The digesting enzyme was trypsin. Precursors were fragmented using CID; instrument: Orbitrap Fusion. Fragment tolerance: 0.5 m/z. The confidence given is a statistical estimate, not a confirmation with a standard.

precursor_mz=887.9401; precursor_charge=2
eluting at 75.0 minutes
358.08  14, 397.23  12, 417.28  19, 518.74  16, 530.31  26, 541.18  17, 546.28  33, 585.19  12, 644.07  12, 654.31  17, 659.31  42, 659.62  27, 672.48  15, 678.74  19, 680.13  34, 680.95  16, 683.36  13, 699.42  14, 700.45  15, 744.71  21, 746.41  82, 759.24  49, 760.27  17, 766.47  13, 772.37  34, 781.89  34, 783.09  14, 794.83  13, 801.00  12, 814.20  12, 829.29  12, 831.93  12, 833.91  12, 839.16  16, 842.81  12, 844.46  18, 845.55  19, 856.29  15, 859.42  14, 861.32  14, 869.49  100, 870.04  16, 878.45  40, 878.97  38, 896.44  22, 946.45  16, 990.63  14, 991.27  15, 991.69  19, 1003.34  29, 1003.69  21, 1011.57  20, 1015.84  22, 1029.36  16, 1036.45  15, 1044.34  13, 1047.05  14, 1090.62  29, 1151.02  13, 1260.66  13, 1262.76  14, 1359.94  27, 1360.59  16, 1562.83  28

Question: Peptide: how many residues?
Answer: It contains 16 residues.

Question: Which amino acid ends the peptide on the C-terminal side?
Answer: Arginine (R)

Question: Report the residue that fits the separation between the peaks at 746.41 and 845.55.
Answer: The separation is 99.14, consistent with valine (V) at residue mass 99.07.

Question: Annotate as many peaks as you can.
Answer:
417.28 → y3
546.28 → y4
659.31 → y5
746.41 → y6
772.37 → b7
781.89 → y14++
845.55 → y7
878.45 → precursor-H2O++
946.45 → y8
1003.69 → y9
1011.57 → b10-H2O
1090.62 → y10
1562.83 → y14

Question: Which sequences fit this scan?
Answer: VIDQDNSGTVSLEEIR (confidence 99%)

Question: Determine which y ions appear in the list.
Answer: y3, y4, y5, y6, y7, y8, y9, y10 and y14.

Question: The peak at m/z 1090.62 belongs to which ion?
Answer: m/z 1090.62 corresponds to y10, i.e. the last 10 residues (SGTVSLEEIR), charge 1+.

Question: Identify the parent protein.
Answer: EF-hand domain-containing protein (AB1Y20_011777, A0AB34IKD0), residues 643 to 658.

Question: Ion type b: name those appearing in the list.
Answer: b7.